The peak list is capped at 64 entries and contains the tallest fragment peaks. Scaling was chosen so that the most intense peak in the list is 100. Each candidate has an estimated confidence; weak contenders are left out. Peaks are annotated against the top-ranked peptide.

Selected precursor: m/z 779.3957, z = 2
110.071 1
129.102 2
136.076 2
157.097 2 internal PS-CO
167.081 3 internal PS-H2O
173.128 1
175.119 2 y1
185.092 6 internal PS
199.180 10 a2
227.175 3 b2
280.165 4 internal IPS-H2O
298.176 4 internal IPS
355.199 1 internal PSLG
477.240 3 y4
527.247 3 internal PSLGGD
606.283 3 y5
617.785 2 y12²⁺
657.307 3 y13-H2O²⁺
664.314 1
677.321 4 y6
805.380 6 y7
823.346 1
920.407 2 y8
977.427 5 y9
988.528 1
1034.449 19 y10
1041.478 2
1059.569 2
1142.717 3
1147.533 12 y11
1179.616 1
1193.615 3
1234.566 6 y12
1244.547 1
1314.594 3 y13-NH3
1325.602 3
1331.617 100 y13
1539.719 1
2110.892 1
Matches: {"LIPSLGGDQAESNTR": "almost certain, 99%"}
Modified residues: none; Molecular formula: C64H108N20O25; Error: -1.7 ppm; Bonds covered: 11 of 14; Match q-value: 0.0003; Measured neutral mass: 1556.777 Da; Residues the ladder does not order: S12-T14

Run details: The sample was obtained from Arabidopsis thaliana. Conditions of this sample: strain: Col-0; material: root; treatment: biotin 150 µM, 1 h; extract: streptavidin pull-down of biotinylated proteins. Digested with trypsin. Data acquired on Q Exactive HF. Peaks come from MaxQuant's processed lists, in which most multiply charged fragments are given as 1+.